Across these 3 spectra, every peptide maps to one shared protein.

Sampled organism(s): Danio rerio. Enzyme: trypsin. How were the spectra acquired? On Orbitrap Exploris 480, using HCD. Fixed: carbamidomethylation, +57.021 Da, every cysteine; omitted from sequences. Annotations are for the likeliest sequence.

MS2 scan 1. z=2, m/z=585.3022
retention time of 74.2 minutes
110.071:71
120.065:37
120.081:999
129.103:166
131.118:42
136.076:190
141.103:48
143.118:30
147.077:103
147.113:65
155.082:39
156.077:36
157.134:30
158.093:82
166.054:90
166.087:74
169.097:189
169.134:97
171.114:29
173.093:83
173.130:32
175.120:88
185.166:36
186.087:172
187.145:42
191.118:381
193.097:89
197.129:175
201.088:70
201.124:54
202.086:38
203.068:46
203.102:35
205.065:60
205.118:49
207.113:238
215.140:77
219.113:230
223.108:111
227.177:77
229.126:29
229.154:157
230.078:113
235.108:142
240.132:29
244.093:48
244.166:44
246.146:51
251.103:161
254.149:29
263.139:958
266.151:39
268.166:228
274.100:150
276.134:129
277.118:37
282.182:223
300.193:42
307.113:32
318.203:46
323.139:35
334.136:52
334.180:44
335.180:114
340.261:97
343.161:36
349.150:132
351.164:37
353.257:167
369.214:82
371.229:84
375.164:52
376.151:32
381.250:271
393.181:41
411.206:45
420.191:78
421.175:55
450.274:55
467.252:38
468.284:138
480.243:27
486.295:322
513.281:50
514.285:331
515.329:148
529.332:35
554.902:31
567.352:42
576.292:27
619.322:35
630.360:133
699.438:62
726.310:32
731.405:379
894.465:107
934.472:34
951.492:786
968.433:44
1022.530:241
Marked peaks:
m/z 175.120: y1 +R
m/z 515.329: y4 +NLI
m/z 630.360: y5 +D
m/z 731.405: y6 +T
m/z 894.465: y7 +Y
m/z 951.492: y8 +G
m/z 1022.530: y9 +A
m/z 219.113: b2 +FA
m/z 276.134: b3 +G
m/z 158.093: y1-NH3
m/z 934.472: y8-NH3
m/z 191.118: a2
m/z 576.292: p-H2O++
m/z 343.161: DNL internal
m/z 120.081: imm(F)
m/z 136.076: imm(Y)
Call: FAGYTDNLIR
Confidence: high, 99%
Other candidates: none

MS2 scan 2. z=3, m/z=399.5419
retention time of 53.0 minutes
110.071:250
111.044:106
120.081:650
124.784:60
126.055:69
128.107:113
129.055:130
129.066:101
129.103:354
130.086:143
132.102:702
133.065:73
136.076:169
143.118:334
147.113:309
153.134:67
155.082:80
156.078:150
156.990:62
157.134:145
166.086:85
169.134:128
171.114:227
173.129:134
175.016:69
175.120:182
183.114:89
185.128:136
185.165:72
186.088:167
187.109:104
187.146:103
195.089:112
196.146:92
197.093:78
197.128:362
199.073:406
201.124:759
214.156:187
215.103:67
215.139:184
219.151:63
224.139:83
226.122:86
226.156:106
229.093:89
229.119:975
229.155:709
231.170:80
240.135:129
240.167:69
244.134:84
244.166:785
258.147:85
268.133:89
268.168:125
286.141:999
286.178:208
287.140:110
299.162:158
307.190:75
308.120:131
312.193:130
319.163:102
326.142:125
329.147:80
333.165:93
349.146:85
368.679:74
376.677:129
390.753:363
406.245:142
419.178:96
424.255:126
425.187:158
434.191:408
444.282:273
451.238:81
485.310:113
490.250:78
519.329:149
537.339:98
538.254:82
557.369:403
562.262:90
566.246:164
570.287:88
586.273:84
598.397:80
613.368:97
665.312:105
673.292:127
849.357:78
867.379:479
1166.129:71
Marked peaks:
m/z 132.102: y1 +I
m/z 231.170: y2 +V
m/z 570.287: y10++
m/z 195.089: b2 +GH
m/z 419.178: b4 +SH
m/z 566.246: b5 +F
m/z 665.312: b6 +V
m/z 333.165: b6++
m/z 376.677: b7++ +S
m/z 867.379: b8 +D
m/z 434.191: b8++
m/z 849.357: b8-H2O
m/z 425.187: b8-H2O++
m/z 538.254: a5
m/z 110.071: imm(H)
m/z 120.081: imm(F)
Call: GHSHFVSDVVI
Confidence: high, 99%
Other candidates: none

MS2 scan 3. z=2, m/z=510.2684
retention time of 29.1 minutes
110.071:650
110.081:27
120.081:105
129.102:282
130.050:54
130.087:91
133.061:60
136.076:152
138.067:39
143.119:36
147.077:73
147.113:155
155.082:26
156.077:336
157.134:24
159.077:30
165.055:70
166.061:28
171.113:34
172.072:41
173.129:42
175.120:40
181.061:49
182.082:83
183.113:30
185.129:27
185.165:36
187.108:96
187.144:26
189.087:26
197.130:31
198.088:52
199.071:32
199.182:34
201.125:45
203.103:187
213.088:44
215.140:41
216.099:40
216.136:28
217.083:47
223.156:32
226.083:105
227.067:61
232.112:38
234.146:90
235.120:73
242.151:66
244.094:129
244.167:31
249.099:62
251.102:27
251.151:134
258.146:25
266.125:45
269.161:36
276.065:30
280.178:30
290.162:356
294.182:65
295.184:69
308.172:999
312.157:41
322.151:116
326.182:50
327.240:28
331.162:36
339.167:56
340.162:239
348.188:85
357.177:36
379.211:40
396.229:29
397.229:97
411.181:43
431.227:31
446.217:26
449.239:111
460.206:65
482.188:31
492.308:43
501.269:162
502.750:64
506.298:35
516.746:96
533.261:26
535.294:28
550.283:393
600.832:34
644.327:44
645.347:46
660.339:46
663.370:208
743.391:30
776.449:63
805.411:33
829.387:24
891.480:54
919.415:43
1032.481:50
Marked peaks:
m/z 147.113: y1 +K
m/z 234.146: y2 +S
m/z 348.188: y3 +N
m/z 449.239: y4 +T
m/z 550.283: y5 +T
m/z 663.370: y6 +I
m/z 776.449: y7 +I
m/z 891.480: y8 +D
m/z 244.094: b2 +QD
m/z 357.177: b3 +I
m/z 129.102: y1-H2O
m/z 130.087: y1-NH3
m/z 216.136: y2-H2O
m/z 331.162: y3-NH3
m/z 431.227: y4-H2O
m/z 533.261: y5-NH3
m/z 645.347: y6-H2O
m/z 226.083: b2-H2O
m/z 227.067: b2-NH3
m/z 339.167: b3-H2O
m/z 216.099: a2
m/z 501.269: p-H2O++
Call: QDIITTNSK
Confidence: fairly high, 90%
Other candidates: none

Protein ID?
Small ribosomal subunit protein RACK1 (gnb2l1, O42248).

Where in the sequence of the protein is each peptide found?
GHSHFVSDVVI (61-71), QDIITTNSK (272-280), FAGYTDNLIR (299-308).

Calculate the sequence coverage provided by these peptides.
9% coverage, from 30 of 317 residues.